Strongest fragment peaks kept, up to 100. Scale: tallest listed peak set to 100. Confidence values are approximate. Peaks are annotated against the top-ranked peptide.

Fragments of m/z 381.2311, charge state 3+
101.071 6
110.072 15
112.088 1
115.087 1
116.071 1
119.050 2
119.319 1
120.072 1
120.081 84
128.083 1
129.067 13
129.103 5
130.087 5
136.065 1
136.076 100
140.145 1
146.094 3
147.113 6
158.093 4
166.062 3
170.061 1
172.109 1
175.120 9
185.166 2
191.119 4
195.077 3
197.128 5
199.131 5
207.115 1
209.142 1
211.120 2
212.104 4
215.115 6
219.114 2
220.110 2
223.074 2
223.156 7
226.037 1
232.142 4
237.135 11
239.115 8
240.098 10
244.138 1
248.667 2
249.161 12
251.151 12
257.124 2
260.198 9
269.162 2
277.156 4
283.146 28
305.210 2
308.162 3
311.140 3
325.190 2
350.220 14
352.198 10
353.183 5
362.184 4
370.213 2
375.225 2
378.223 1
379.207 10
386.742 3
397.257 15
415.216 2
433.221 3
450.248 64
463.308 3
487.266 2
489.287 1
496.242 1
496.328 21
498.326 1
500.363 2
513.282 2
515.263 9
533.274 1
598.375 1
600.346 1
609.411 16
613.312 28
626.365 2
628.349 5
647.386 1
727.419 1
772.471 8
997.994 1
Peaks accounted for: {"147.11": "y1", "260.20": "y2", "397.26": "y3", "199.13": "y3++", "496.33": "y4", "248.67": "y4++", "609.41": "y5", "305.21": "y5++", "772.47": "y6", "386.74": "y6++", "257.12": "b2", "370.21": "b3", "533.27": "b4", "129.10": "y1-H2O", "130.09": "y1-NH3", "378.22": "y6-NH3++", "239.12": "b2-H2O", "240.10": "b2-NH3", "352.20": "b3-H2O", "353.18": "b3-NH3", "515.26": "b4-H2O", "628.35": "b5-H2O", "727.42": "b6-H2O", "489.29": "b8-H2O++", "101.07": "a1", "375.23": "p-H2O+++", "209.14": "VH-CO internal", "223.16": "HL-CO internal", "237.14": "VH internal", "249.16": "IY-CO internal", "251.15": "HL internal", "277.16": "IY internal", "350.22": "LVH internal", "463.31": "LVHL internal", "513.28": "YLVH internal", "110.07": "imm H", "136.08": "imm Y"}
Ranked matches:
1) QQIYLVHLK - 99%
Modifications: none; Monoisotopic mass: 1140.6655 Da; Explained intensity: 51%; Cleavages seen: 7 of 8; Protein match: Mitochondrial inner membrane m-AAA protease component YTA10 (AFG3, P39925); Taxon: Saccharomyces cerevisiae; Neutral mass: 1140.671 Da; Residues the ladder does not order: none

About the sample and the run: Organism: Saccharomyces cerevisiae. Sample conditions: material: mitochondria; genotype: wild type; method: Orbitrap Exploris 480, DDA positive mode. Digestion enzyme: trypsin. Fragmentation | HCD.